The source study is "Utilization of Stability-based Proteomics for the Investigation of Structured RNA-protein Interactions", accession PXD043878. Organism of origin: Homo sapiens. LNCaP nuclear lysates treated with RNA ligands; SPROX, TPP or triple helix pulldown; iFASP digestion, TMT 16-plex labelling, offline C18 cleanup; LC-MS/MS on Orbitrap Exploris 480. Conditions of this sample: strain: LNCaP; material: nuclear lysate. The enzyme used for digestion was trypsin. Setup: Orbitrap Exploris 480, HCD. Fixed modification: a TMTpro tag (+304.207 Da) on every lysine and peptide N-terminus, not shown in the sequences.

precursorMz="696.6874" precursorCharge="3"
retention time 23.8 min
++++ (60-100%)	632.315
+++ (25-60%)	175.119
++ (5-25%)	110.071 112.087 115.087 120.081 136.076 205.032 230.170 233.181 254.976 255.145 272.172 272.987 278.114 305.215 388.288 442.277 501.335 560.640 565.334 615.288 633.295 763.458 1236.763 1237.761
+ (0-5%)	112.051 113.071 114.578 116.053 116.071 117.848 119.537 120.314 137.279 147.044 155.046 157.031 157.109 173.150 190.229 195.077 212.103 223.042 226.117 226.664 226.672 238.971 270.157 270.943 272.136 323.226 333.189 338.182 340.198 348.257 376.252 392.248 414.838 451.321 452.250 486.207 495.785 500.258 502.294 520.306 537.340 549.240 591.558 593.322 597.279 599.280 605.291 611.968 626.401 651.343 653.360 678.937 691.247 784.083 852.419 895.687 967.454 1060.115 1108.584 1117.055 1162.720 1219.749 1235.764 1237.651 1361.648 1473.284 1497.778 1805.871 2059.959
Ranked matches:
1. SQMNSQTEDHALAPVR | moderate
2. SQMNSQTEDHALAVPR | very weak
Observed mass: 2087.040 Da
Annotated peaks for the first candidate:
imm H 110.071
imm R-NH3 112.087
y1-H2O 157.109
y1 175.119
cleaved tag 305.215
b1 392.248
y4 442.277
b2-H2O 502.294
b2 520.306
y6 626.401
b3 651.343
y7 763.458
b5 852.419
y10 1108.584